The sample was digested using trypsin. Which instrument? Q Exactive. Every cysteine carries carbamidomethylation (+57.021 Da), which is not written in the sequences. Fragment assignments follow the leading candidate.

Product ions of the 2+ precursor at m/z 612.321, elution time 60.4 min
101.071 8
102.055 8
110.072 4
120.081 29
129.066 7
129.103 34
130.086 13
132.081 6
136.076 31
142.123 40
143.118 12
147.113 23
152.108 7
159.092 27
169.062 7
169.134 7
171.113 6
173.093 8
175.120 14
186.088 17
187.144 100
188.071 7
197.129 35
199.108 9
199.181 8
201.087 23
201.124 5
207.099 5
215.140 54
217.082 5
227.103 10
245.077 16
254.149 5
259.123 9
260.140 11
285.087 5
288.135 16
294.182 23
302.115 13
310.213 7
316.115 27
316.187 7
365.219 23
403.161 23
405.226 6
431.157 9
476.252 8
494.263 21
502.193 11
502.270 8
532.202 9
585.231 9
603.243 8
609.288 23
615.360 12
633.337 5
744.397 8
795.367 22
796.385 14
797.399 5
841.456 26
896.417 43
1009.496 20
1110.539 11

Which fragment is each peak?
147.113 is y1, 294.182 is y2, 365.219 is y3, 494.263 is y4, 609.288 is y5, 795.367 is y6, 896.417 is y7, 1009.496 is y8, 1110.539 is y9, 215.140 is b2, 615.360 is b5, 129.103 is y1-H2O, 130.086 is y1-NH3, 476.252 is y4-H2O, 197.129 is b2-H2O, 310.213 is b3-H2O, 187.144 is a2, 173.093 is int(EA-CO), 201.087 is int(EA), 217.082 is int(DE-CO), 245.077 is int(DE), 260.140 is int(TW-CO), 288.135 is int(TW), 302.115 is int(WD), 316.115 is int(DEA), 316.187 is int(TIT), 403.161 is int(TWD), 431.157 is int(WDE), 502.193 is int(WDEA), 502.270 is int(TITW), 532.202 is int(TWDE), 102.055 is imm(E), 120.081 is imm(F), 159.092 is imm(W)

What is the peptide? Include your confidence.
1. ITITWDEAFK (0.99)

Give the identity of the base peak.
The peak at m/z 187.144 belongs to a2, i.e. the first 2 residues (IT), charge 1+, minus CO.

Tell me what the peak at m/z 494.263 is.
m/z 494.263 is labelled y4, which refers to the last 4 residues (EAFK), charge 1+.

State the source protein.
Malate dehydrogenase (Oxaloacetate-decarboxylating) (HMPREF9195_00503, A0AA87NTG2, Treponema medium), residues 443 to 452.

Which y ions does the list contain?
y1, y2, y3, y4, y5, y6, y7, y8 and y9.